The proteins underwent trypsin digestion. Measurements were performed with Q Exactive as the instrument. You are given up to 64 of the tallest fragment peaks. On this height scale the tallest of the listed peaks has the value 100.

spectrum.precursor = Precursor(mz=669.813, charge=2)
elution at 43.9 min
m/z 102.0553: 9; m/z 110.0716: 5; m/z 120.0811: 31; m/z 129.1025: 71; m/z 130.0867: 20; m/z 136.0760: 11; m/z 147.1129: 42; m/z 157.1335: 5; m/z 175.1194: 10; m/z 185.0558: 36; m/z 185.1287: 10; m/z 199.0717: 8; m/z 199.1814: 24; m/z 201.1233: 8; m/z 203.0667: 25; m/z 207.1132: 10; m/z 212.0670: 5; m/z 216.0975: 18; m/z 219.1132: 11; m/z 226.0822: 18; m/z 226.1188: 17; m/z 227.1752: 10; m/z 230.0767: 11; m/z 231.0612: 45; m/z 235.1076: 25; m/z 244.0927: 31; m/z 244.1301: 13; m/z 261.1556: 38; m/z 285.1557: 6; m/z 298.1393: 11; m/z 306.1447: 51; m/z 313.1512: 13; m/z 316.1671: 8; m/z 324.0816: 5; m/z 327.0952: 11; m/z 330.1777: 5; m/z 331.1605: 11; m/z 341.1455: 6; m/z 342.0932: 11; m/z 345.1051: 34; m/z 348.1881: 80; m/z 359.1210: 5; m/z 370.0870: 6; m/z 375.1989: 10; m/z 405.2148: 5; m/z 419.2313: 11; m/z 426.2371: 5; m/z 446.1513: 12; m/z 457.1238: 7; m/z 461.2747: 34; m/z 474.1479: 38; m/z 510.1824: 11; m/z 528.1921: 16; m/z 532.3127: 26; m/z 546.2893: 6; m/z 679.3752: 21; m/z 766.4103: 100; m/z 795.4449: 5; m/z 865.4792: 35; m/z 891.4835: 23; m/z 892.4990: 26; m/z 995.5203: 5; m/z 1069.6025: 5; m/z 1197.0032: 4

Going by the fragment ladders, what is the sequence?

Precursor: m/z 669.813; charge: 2+; neutral mass: 1337.611 Da.

From a start of water plus a proton (19.018), the y ions read from the C-terminal end:
y1 147.1129: +128.0951 = K
y2 261.1556: +114.0427 = N
y3 348.1881: +87.0325 = S
y4 461.2747: +113.0866 = L/I
y5 532.3127: +71.0380 = A
y6 679.3752: +147.0625 = F
y7 766.4103: +87.0351 = S
y8 865.4792: +99.0689 = V
Delta mass, final y ion to intact peptide (MH+): 473.14 = an unread stretch

b series (read from the N-terminus; start 1.007, a proton):
b2 231.0612: +230.0539 = possibly D + D
b3 345.1051: +114.0439 = N
b4 474.1479: +129.0428 = E

The steps fix [gap 230.0539]NEVSFALSNK, where a mass stands for residues that they leave open. I and L are not distinguished.

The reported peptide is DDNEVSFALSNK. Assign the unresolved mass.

- DD: calculated 230.054, observed 230.0539
Calculated mass 1337.610 Da; observed 1337.611 Da.

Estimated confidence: 99%
Labelled peaks:
102.0553: E immonium
120.0811: F immonium
129.1025: y(1)-H2O
130.0867: y(1)-NH3
147.1129: y(1)
157.1335: AL-CO internal
185.1287: AL internal
201.1233: LS internal
203.0667: a(2)
207.1132: SF-CO internal
216.0975: NE-CO internal
219.1132: FA internal
226.0822: NE-H2O internal
230.0767: DN internal
231.0612: b(2)
235.1076: SF internal
244.0927: NE internal
244.1301: y(2)-NH3
261.1556: y(2)
306.1447: SFA internal
327.0952: b(3)-H2O
330.1777: y(3)-H2O
331.1605: y(3)-NH3
345.1051: b(3)
348.1881: y(3)
359.1210: DNE internal
375.1989: y(7)-NH3(2+)
405.2148: VSFA internal
419.2313: SFAL internal
446.1513: a(4)
457.1238: b(4)-NH3
461.2747: y(4)
474.1479: b(4)
532.3127: y(5)
679.3752: y(6)
766.4103: y(7)
865.4792: y(8)